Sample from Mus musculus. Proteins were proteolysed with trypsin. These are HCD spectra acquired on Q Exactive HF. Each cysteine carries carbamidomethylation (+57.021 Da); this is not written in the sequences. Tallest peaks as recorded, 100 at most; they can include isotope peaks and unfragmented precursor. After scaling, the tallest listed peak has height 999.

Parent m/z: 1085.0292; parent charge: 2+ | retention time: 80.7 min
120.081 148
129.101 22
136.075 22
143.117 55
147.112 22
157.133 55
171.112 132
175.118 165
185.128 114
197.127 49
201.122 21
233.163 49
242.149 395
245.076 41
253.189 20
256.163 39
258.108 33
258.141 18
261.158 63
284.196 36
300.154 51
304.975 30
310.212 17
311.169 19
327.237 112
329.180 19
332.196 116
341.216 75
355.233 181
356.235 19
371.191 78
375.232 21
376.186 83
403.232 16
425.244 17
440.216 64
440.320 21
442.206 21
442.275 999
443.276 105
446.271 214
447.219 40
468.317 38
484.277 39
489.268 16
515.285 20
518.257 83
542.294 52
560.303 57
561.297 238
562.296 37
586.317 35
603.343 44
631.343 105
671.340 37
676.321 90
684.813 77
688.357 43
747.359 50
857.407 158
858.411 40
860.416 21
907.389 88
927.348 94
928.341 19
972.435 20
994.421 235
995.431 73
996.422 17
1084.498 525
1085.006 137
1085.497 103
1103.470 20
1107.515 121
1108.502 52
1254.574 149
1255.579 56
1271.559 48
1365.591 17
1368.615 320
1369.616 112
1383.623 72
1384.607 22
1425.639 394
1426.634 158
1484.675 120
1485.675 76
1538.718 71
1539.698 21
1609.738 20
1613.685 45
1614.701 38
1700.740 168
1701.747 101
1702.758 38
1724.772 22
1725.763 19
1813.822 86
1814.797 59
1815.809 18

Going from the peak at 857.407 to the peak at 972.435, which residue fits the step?
The gap amounts to 115.028; the matching residue is aspartate (D) at residue mass 115.027.

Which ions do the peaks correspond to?
y4 442.28, ALG internal 242.15, y15 1425.64, y14 1368.62, y1 175.12, y15 13C 1426.63, y9 857.41, immonium F 120.08, LG internal 171.11, b3 332.20, b2 185.13, y14 13C 1369.62, b6 631.34, y4 13C 443.28, FLD internal 376.19, y14²⁺ 684.81, y16 1538.72, LF internal 261.16, b5 560.30, a2 157.13, LG-CO internal 143.12, b5-H2O 542.29, LDA internal 300.15, LF-CO internal 233.16, y13 1271.56, a6 603.34, FLDA internal 447.22, y9 13C 858.41, y7 671.34, y18 1724.77, y10 972.44, y17 1609.74, y11 1103.47, y18 13C 1725.76, y4-NH3 425.24, LFLD internal 489.27

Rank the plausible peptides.
ALFLDALGPPAMDGEGGDPGIR (confidence 99%)

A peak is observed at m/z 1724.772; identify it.
m/z 1724.772 is y18: the last 18 residues (DALGPPAMDGEGGDPGIR), charge 1+.

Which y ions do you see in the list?
y1, y4, y7, y9, y10, y11, y13, y14, y15, y16, y17 and y18.